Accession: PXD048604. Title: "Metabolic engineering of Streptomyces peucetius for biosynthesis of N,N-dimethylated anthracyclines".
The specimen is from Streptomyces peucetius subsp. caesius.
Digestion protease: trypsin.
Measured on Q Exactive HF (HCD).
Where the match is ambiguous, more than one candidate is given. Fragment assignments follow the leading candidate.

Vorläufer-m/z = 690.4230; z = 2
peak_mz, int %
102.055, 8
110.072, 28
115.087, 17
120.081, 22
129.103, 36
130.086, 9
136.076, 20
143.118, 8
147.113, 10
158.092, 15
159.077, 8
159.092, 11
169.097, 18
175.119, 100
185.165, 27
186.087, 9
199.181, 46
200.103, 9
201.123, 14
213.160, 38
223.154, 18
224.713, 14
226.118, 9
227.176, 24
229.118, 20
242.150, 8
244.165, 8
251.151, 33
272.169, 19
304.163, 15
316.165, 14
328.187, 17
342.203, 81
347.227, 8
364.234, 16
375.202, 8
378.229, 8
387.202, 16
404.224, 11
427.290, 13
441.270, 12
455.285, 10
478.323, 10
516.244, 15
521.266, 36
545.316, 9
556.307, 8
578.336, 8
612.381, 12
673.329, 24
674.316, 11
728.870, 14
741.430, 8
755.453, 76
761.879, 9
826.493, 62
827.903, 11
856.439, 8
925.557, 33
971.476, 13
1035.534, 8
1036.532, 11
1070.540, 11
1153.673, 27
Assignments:
175.119 y1 +R
545.316 y5
755.453 y7 +PI
378.229 y7(2+)
826.493 y8 +A
925.557 y9 +V
1153.673 y11 +DL
227.176 b2 +II
342.203 b3 +D
455.285 b4 +L
158.092 y1-17
199.181 a2
427.290 a4
328.187 internal DLV
441.270 internal IDLV
Sequence: IIDLVAPIGKGQR (prob. 0.99)
Modifications: none | Formula: C62H110N18O17 | Mass error: +1.3 ppm | Cleavages seen: 7 of 12 | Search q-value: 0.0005 | Observed mass: 1378.831 Da | Residues the ladder does not order: P7-I8, G9-Q12